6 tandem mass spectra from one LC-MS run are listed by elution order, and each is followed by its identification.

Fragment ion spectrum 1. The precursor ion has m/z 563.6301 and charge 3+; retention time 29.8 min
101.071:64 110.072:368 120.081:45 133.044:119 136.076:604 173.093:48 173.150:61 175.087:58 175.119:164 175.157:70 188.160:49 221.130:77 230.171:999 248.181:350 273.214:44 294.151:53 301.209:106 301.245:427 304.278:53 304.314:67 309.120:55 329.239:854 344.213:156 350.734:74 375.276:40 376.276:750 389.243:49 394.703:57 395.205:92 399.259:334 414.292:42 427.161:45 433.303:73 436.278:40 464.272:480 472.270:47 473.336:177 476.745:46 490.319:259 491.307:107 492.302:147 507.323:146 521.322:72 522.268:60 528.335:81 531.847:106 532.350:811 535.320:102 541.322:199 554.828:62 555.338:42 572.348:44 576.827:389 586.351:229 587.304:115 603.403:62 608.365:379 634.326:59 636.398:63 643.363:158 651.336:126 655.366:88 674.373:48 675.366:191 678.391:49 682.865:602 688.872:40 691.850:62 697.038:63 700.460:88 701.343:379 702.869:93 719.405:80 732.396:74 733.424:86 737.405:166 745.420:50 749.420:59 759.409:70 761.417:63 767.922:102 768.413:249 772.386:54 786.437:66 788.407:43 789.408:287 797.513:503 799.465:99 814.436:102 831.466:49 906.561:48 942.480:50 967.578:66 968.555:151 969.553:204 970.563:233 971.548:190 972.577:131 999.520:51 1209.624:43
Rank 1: [TMT6plex]-AYPNNYETMK[TMT6plex]
How sure: 0.99
Competing matches: none
Order not fixed by the main ion series: P3-N4
Fragment ions: 230.171 (whole tag), 376.276 (y1), 136.076 (immonium Y), 464.272 (b2), 608.365 (y3), 789.408 (b5), 675.366 (b4), 737.405 (y4), 507.323 (y2), 301.209 (b1), 719.405 (y4-H2O), 761.417 (a5), 772.386 (b5-NH3), 273.214 (a1), 436.278 (a2)

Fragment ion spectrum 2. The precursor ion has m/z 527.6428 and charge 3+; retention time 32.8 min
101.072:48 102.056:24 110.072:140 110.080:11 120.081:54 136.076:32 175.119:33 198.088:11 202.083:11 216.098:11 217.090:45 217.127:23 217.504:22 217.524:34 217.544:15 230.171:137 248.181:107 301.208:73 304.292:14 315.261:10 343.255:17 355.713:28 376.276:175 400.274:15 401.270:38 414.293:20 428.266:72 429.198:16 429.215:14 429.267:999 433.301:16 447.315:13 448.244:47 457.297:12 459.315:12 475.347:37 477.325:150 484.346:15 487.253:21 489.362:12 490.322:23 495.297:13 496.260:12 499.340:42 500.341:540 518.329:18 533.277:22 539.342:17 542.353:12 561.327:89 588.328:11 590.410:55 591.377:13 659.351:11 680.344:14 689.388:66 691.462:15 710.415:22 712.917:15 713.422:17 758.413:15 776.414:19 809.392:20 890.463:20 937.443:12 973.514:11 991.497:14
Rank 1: [TMT6plex]-SMIQSNTLTK[TMT6plex]
How sure: 0.99
Competing matches: none
Taxon: Rattus norvegicus | Order not fixed by the main ion series: S1-M2
Fragment ions: 376.276 (y1), 477.325 (y2), 230.171 (whole tag), 561.327 (b3), 689.388 (b4), 590.410 (y3), 101.072 (immonium Q), 448.244 (b2), 890.463 (b6), 776.414 (b5), 691.462 (y4), 758.413 (b5-H2O), 459.315 (y2-H2O)

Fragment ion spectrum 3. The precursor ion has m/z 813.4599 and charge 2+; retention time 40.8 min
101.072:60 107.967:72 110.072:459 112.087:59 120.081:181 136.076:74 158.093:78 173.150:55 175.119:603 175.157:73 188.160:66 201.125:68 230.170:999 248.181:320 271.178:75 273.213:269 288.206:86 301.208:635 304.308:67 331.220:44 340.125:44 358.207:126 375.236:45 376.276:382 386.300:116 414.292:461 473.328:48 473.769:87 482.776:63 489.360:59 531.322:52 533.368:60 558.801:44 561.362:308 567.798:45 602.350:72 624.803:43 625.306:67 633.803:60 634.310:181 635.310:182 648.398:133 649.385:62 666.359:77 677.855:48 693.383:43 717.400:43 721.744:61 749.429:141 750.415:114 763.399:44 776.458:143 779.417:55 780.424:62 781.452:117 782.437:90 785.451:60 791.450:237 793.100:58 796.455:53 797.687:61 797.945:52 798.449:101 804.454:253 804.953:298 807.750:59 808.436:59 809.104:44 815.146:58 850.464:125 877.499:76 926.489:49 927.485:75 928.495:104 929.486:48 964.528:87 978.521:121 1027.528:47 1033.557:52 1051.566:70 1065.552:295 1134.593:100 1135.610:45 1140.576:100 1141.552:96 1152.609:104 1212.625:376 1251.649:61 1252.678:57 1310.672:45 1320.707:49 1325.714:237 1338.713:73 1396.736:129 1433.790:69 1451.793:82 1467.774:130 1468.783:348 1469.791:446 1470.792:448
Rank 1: [TMT6plex]-ALFSQTSSTVSLR
How sure: 0.99
Competing matches: none
Taxon: Rattus norvegicus | Order not fixed by the main ion series: none
Fragment ions: 230.170 (whole tag), 301.208 (b1), 175.119 (y1), 414.292 (b2), 1212.625 (y11), 561.362 (b3), 804.953 (precursor-NH3(2+)), 1065.552 (y10), 273.213 (a1), 804.454 (precursor-H2O(2+)), 1325.714 (y12), 120.081 (immonium F), 776.458 (b5), 749.429 (y7), 648.398 (b4), 358.207 (y3-NH3), 850.464 (y8), 978.521 (y9), 386.300 (a2), 1152.609 (b9), 1134.593 (b9-H2O), 964.528 (b7), 288.206 (y2), 1451.793 (b12), 158.093 (y1-NH3), 877.499 (b6), 271.178 (y2-NH3), 1338.713 (b11), 1051.566 (b8), 1433.790 (b12-H2O), 201.125 (int TV), 101.072 (immonium Q), 533.368 (a3), 112.087 (immonium R-NH3), 1033.557 (b8-H2O), 1320.707 (b11-H2O), 375.236 (y3)

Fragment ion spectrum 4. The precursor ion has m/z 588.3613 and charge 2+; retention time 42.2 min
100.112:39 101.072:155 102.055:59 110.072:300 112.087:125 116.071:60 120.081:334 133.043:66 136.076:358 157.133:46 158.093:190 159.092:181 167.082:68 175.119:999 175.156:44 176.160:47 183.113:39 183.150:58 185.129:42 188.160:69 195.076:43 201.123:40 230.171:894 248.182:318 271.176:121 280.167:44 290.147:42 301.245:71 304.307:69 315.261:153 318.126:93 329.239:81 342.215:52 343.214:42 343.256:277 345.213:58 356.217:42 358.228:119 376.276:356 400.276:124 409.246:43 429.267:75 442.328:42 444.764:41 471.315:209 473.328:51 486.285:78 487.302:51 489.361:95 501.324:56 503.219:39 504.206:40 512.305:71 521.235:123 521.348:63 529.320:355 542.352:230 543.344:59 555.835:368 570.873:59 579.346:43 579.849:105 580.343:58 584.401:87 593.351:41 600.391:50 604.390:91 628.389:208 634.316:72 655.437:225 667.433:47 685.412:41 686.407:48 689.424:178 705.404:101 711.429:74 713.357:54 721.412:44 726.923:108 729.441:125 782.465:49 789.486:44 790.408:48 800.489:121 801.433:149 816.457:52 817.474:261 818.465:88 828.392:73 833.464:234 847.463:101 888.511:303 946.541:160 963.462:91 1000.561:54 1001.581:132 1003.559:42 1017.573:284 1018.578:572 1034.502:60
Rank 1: [TMT6plex]-LQAFQALR
How sure: 0.99
Competing matches: none
Taxon: Rattus norvegicus | Order not fixed by the main ion series: none
Fragment ions: 175.119 (y1), 230.171 (whole tag), 120.081 (immonium F), 888.511 (b6), 343.256 (b1), 817.474 (b5), 833.464 (y7), 542.352 (b3), 471.315 (b2), 158.093 (y1-NH3), 689.424 (b4), 101.072 (immonium Q), 315.261 (a1), 112.087 (immonium R-NH3), 271.176 (y2-NH3), 579.849 (precursor-NH3(2+)), 705.404 (y6), 342.215 (y3-NH3), 487.302 (y4), 789.486 (a5), 579.346 (precursor-H2O(2+))

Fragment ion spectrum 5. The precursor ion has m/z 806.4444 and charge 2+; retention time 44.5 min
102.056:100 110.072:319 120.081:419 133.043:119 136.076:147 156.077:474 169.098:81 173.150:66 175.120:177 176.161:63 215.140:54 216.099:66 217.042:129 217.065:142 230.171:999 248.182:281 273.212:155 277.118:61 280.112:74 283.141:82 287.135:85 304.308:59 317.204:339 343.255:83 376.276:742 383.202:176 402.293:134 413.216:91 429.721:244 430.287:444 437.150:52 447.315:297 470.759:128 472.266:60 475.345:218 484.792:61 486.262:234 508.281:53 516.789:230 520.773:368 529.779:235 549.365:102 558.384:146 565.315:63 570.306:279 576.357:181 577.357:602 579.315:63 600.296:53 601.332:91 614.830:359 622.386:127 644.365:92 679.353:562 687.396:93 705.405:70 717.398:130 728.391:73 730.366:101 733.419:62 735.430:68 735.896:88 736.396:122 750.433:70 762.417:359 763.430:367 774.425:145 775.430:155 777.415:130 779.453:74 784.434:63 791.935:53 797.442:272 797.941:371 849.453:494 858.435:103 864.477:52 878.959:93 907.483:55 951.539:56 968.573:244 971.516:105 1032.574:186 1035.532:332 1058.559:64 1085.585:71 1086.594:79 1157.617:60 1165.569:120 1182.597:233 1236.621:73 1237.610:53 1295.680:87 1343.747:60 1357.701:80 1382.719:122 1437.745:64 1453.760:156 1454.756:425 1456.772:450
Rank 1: [TMT6plex]-SLFWSGEEAK[TMT6plex]
How sure: 0.99
Competing matches: none
Taxon: Rattus norvegicus | Order not fixed by the main ion series: none
Fragment ions: 230.171 (whole tag), 376.276 (y1), 577.357 (b3), 849.453 (y6), 430.287 (b2), 120.081 (immonium F), 797.941 (precursor-NH3(2+)), 763.430 (b4), 762.417 (y5), 317.204 (b1), 1035.532 (y7), 447.315 (y2), 797.442 (precursor-H2O(2+)), 1182.597 (y8), 576.357 (y3), 402.293 (a2), 1165.569 (b8), 549.365 (a3), 102.056 (immonium E), 687.396 (y4-H2O), 1295.680 (y9), 1236.621 (b9), 705.405 (y4), 907.483 (b6)
Likely interfering peptide: [TMT6plex]-AYHEQLSVAEITNAC[Carbamidomethyl]FEPANQM[Oxidation]VK[TMT6plex], charge 4, m/z 806.91; its peaks: 475.345 (y2), 601.332 (b3), 858.435 (b5), 864.477 (y5), 971.516 (b6), 1032.574 (y7), 1157.617 (b8), 1357.701 (b10)

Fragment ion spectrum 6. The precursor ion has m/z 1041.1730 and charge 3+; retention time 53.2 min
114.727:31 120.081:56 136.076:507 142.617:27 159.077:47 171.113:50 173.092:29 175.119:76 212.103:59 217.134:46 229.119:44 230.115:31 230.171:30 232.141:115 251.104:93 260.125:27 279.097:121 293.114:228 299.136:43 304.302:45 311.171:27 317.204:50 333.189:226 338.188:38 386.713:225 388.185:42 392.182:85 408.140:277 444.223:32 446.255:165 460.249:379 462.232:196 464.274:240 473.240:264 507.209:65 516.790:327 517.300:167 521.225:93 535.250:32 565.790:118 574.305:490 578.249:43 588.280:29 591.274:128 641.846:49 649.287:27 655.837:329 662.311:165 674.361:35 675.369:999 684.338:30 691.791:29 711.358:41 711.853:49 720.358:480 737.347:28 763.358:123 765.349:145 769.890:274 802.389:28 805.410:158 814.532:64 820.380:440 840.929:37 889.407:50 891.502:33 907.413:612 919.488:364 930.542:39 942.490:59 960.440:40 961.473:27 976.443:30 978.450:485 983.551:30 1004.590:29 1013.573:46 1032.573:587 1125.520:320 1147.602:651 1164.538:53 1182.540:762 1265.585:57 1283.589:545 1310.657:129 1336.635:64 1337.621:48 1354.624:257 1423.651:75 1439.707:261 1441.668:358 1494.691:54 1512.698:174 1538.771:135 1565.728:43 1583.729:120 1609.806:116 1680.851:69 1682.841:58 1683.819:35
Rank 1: [TMT6plex]-SFPNPFLDYEVAASATGFASGTAEETGR
How sure: 0.99
Competing matches: none
Order not fixed by the main ion series: P3-N4, P5-F6
Fragment ions: 675.369 (b4), 1182.540 (y12), 1147.602 (b8), 907.413 (y9), 1032.573 (b7), 1283.589 (y13), 136.076 (immonium Y), 978.450 (y10), 820.380 (y8), 919.488 (b6), 1441.668 (y15), 1125.520 (y11), 408.140 (int DYE), 473.240 (int PFLD), 1439.707 (b10), 1354.624 (y14), 464.274 (b2), 293.114 (int YE), 333.189 (y3), 462.232 (y4), 1512.698 (y16), 662.311 (y6), 765.349 (int PFLDYE), 1538.771 (b11), 1310.657 (b9), 591.274 (y5), 763.358 (y7), 279.097 (int DY), 1583.729 (y17), 1609.806 (b12), 232.141 (y2), 251.104 (int DY-CO), 521.225 (int LDYE), 392.182 (int LDY), 175.119 (y1), 1423.651 (y15-H2O), 1680.851 (b13), 507.209 (int DYEV), 212.103 (int PN), 1265.585 (y13-H2O), 120.081 (immonium F), 1494.691 (y16-H2O), 1164.538 (y12-H2O), 171.113 (int VA), 889.407 (y9-H2O), 317.204 (b1), 159.077 (int AS), 229.119 (int LD), 1565.728 (y17-H2O), 960.440 (y10-H2O), 444.223 (y4-H2O), 230.115 (int AAS), 684.338 (int PNPFLD), 230.171 (whole tag), 173.092 (int AT), 260.125 (int SAT)

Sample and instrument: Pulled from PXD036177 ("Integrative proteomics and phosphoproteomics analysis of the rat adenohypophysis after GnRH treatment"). The analysed material came from Rattus norvegicus. Experimental condition: material: adenohypophysis; multiplexed conditions: negative control and GnRH (gonadorelin) treated. Proteins were proteolysed with trypsin. Precursors were fragmented using HCD; instrument: Q Exactive HF.